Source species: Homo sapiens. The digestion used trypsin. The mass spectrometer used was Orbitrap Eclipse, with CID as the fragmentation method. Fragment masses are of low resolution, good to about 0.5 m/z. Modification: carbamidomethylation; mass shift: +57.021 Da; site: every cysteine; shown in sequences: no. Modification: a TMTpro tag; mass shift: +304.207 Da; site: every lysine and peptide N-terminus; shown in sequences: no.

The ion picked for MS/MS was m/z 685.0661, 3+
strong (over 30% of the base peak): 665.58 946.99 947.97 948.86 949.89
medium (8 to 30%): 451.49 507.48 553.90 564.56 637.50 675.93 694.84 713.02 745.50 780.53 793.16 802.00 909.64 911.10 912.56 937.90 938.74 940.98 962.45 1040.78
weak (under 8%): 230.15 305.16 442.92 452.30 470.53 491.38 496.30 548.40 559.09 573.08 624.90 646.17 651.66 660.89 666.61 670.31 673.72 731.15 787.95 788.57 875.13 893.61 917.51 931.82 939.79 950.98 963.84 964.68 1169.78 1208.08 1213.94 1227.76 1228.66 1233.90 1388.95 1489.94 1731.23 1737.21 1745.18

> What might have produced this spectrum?
FKEMEDTIK
Chance of being right: 99%

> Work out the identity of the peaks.
665.58,y3
507.48,b3^2
451.49,y1
637.50,b5^2
793.16,b8-18^2 or y8-17^2
745.50,b7^2
564.56,y2
1040.78,y6
909.64,y5
780.53,y4
694.84,b6^2
442.92,b2^2
1388.95,b6
666.61,y3+i
573.08,b4^2
1169.78,y7
1489.94,b7

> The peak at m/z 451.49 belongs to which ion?
That peak, m/z 451.49, is y1: the last residue (K), charge 1+.

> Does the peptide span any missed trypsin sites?
Missed sites: 1, after K2.